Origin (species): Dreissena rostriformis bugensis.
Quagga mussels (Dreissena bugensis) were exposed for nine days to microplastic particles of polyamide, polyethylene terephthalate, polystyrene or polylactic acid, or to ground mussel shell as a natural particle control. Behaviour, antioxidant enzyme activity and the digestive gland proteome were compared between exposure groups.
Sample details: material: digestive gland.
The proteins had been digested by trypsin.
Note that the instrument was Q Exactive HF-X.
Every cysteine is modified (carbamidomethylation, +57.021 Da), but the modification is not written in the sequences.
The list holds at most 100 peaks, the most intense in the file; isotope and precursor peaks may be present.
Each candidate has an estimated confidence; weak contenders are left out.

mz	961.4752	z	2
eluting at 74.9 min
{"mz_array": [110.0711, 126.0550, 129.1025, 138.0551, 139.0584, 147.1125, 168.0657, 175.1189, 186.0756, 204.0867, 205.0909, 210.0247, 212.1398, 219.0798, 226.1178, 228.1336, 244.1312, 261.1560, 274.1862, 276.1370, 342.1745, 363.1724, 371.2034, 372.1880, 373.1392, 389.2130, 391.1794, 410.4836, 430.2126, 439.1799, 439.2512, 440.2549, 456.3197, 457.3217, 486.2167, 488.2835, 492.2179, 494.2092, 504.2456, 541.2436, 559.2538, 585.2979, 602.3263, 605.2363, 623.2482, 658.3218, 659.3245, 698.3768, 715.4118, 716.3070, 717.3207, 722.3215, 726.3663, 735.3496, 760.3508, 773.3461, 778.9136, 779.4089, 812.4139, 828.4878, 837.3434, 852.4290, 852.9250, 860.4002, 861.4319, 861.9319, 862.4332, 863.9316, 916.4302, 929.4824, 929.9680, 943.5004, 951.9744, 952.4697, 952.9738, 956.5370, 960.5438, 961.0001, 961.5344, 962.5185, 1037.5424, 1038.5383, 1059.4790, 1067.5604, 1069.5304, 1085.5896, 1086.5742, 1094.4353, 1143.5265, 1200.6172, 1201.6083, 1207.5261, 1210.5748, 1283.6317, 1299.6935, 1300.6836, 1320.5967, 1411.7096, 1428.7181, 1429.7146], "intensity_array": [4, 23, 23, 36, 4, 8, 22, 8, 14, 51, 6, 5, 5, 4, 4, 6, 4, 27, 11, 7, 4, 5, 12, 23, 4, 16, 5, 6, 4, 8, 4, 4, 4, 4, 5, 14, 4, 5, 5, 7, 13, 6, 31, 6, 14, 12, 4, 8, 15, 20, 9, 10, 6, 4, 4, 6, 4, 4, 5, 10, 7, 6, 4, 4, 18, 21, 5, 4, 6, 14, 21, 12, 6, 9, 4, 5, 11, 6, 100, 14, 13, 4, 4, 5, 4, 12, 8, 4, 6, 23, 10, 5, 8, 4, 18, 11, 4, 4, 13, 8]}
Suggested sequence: MSM[+15.9949]KEVDEQLLNVQNK, probability 0.45; alternatively MSM[+15.9949]KEVDEQILNVQNK, probability 0.45; alternatively M[+15.9949]SMKEVDEQLLNVQNK, probability 0.10
Matched peaks (first sequence):
602.3263  y5
261.1560  y2
1200.6172  y10
129.1025  y1-H2O
372.1880  y3-NH3
1299.6935  y11
389.2130  y3
715.4118  y6
488.2835  y4
623.2482  b5
1428.7181  y12
559.2538  b5-CH4SO
371.2034  y3-H2O
658.3218  b6-CH4SO
1085.5896  y9
722.3215  b6
828.4878  y7
952.4697  parent-H2O²⁺
1429.7146  y12 iso1
147.1125  y1
698.3768  y6-NH3
837.3434  b7
852.4290  y14²⁺
773.3461  b7-CH4SO
605.2363  b5-H2O
585.2979  y5-NH3
1143.5265  b10-CH4SO
494.2092  b4
504.2456  internal M[+15.9949]KEV
956.5370  y8
1067.5604  y9-H2O
1207.5261  b10
486.2167  internal DEQL
778.9136  y13²⁺
430.2126  b4-CH4SO
779.4089  y13²⁺ iso1
952.9738  parent-H2O²⁺ iso1
1094.4353  b9
1320.5967  b11
1411.7096  y12-NH3
244.1312  y2-NH3
342.1745  internal NVQ
219.0798  b2
659.3245  b6-CH4SO iso1
852.9250  y14²⁺ iso1